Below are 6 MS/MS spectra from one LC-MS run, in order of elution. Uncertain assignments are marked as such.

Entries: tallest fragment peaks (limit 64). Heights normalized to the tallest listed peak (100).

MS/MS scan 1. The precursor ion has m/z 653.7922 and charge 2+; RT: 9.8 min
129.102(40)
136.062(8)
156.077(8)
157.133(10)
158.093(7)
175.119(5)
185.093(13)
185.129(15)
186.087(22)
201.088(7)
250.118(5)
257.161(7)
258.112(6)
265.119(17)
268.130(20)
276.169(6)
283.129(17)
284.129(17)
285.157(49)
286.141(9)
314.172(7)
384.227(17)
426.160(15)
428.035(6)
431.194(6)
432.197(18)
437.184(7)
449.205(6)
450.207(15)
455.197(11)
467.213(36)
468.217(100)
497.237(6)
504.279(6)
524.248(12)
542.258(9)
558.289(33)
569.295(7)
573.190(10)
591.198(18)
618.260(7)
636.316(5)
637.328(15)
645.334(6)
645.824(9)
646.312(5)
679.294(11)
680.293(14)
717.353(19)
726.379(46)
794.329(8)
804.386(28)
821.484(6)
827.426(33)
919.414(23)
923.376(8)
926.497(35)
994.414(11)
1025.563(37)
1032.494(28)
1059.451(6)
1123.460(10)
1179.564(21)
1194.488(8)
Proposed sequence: IAEAENPM[+15.9949]EMR
Assignment confidence: less likely
Competing matches: IAEAENPMEM[+15.9949]R - less likely
Fragment annotation, taking the likeliest candidate: 175.119 y1 | 679.294 y5 | 185.129 b2 | 314.172 b3 | 158.093 y1-NH3 | 157.133 a2

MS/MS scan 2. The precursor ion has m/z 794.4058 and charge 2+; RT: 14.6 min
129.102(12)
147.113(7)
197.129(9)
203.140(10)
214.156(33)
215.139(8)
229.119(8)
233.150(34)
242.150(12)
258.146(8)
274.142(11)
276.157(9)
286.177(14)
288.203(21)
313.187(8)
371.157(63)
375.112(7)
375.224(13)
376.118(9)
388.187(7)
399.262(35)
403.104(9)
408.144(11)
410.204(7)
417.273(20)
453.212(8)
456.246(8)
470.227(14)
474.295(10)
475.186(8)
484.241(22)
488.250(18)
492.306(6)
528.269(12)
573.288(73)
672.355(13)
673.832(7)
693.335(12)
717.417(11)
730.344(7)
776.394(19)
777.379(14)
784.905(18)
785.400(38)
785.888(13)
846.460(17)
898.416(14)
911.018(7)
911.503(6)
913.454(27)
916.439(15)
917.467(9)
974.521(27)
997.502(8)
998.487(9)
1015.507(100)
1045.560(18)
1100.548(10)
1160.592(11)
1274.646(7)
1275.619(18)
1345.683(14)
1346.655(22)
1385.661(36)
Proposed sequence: GKNSTPTTEVPTGDIA
Assignment confidence: about even
Fragment annotation: 203.140 y2 | 573.288 y6 | 672.355 y7 | 1100.548 y11 | 488.250 b5 | 916.439 b9 | 1015.507 b10 | 1385.661 b14 | 693.335 b14++ | 997.502 b10-H2O | 998.487 b10-NH3 | 785.400 p-H2O++ | 785.888 p-NH3++ | 371.157 int(PTGD) | 484.241 int(PTGDI) | 528.269 int(PTTEV)

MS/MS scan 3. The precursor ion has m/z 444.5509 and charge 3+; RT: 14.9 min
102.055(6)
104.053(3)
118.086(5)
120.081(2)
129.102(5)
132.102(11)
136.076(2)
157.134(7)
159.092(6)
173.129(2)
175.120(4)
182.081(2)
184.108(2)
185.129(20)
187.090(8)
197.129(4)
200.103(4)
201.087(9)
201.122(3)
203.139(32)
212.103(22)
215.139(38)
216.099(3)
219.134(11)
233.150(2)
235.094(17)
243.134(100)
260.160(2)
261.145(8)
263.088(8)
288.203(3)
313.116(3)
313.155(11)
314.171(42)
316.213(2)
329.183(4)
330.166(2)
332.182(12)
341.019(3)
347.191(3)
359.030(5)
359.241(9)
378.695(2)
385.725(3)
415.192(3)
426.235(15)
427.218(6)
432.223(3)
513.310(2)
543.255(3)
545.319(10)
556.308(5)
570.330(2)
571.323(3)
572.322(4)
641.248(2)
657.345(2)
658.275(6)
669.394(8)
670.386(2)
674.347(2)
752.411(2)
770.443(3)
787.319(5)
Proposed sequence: REEQDEWALR
Assignment confidence: highly likely
Mods: none
Molecular formula: C56H86N18O20
Theoretical neutral mass: 1330.6266 Da
Error: +3.2 ppm
Backbone bonds with an ion: 7 of 9
Fragment annotation: 175.120 y1 | 288.203 y2 | 359.241 y3 | 545.319 y4 | 415.192 b3 | 543.255 b4 | 658.275 b5 | 787.319 b6 | 657.345 y5-NH3 | 641.248 b5-NH3 | 102.055 immonium E | 159.092 immonium W

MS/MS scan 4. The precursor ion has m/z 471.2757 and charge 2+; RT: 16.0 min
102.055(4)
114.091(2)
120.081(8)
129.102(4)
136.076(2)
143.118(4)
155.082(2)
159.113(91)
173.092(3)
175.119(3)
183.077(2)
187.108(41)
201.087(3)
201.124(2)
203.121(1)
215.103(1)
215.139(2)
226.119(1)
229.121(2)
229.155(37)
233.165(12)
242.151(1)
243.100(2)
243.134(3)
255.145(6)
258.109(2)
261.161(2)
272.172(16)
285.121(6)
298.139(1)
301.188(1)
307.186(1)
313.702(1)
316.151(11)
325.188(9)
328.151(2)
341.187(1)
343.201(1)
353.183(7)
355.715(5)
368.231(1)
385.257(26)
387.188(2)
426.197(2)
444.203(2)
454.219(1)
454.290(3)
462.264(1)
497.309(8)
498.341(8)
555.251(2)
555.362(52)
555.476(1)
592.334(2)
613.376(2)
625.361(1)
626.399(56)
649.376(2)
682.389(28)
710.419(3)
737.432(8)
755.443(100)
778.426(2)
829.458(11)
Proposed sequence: SVEAGILPR
Assignment confidence: almost certain
Mods: none
Molecular formula: C41H72N12O13
Theoretical neutral mass: 940.5342 Da
Error: +2.8 ppm
Backbone bonds with an ion: 7 of 8
Fragment annotation: 175.119 y1 | 272.172 y2 | 385.257 y3 | 498.341 y4 | 555.362 y5 | 626.399 y6 | 313.702 y6++ | 755.443 y7 | 187.108 b2 | 316.151 b3 | 387.188 b4 | 255.145 y2-NH3 | 368.231 y3-NH3 | 737.432 y7-H2O | 298.139 b3-H2O | 426.197 b5-H2O | 159.113 a2 | 173.092 int(EA-CO) | 183.077 int(EA-H2O) | 201.087 int(EA) | 242.151 int(AGI) | 258.109 int(EAG) | 102.055 immonium E

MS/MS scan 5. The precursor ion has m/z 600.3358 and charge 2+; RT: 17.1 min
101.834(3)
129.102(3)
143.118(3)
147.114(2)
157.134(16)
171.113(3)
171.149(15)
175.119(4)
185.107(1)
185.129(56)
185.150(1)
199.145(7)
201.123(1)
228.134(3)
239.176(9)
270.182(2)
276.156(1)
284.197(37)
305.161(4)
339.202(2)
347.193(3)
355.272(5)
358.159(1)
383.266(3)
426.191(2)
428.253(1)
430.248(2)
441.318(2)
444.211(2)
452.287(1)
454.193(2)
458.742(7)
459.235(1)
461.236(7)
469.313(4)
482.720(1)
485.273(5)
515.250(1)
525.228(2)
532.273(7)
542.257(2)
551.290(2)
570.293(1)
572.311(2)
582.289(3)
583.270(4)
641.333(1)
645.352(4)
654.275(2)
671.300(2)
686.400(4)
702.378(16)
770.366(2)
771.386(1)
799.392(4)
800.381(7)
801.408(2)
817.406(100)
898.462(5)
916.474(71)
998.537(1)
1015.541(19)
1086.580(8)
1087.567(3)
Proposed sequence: LAVVN[+0.9840]GLANAEK
Assignment confidence: almost certain
Mods: deamidation on N5
Molecular formula: C52H90N14O18
Theoretical neutral mass: 1198.6558 Da
Error: +1.1 ppm
Backbone bonds with an ion: 11 of 11
Fragment annotation: 147.114 y1 | 276.156 y2 | 347.193 y3 | 461.236 y4 | 532.273 y5 | 645.352 y6 | 702.378 y7 | 817.406 y8 | 916.474 y9 | 458.742 y9++ | 1015.541 y10 | 1086.580 y11 | 185.129 b2 | 284.197 b3 | 383.266 b4 | 129.102 y1-H2O | 444.211 y4-NH3 | 515.250 y5-NH3 | 799.392 y8-H2O | 800.381 y8-NH3 | 898.462 y9-H2O | 157.134 a2 | 355.272 a4 | 143.118 int(AV-CO) | 171.113 int(AV) | 171.149 int(VV-CO) | 199.145 int(VV) | 270.182 int(AVV)

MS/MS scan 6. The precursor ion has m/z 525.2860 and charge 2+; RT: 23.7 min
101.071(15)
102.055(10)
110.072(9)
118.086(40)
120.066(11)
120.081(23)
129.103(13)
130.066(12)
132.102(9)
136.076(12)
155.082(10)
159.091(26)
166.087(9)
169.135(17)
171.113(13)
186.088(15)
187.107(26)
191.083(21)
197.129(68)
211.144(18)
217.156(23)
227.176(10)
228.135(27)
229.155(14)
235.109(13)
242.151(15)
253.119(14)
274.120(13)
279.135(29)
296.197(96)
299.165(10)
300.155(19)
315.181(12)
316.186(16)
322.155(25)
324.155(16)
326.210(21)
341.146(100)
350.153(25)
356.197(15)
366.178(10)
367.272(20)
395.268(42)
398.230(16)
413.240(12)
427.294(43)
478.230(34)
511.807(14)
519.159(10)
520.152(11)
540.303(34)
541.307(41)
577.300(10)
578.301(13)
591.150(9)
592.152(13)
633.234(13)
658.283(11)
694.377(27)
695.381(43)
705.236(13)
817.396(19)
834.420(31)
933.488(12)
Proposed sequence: GALNPGPPEVV
Assignment confidence: more likely than not
Fragment annotation: 118.086 y1 | 217.156 y2 | 540.303 y5 | 694.377 y7 | 242.151 b3 | 356.197 b4 | 101.071 a2 | 102.055 immonium E

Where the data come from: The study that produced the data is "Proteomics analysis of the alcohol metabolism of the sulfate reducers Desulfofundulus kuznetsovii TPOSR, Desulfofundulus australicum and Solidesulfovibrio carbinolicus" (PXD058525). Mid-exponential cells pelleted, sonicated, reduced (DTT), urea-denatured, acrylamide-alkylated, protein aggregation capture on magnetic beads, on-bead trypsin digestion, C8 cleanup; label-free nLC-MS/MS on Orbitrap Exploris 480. Recorded for this sample: organism: Desulfofundulus kuznetsovii; strain: TPOSR; material: cells; genotype: wild type; treatment: electron donor: butanol; dose: 5 mM; medium: sulfate basal medium with cobalt and vitamin B12; time: mid-exponential phase; setting: 55 °C. For digestion, trypsin was used. The instrument was Orbitrap Exploris 480, and the fragmentation method was HCD.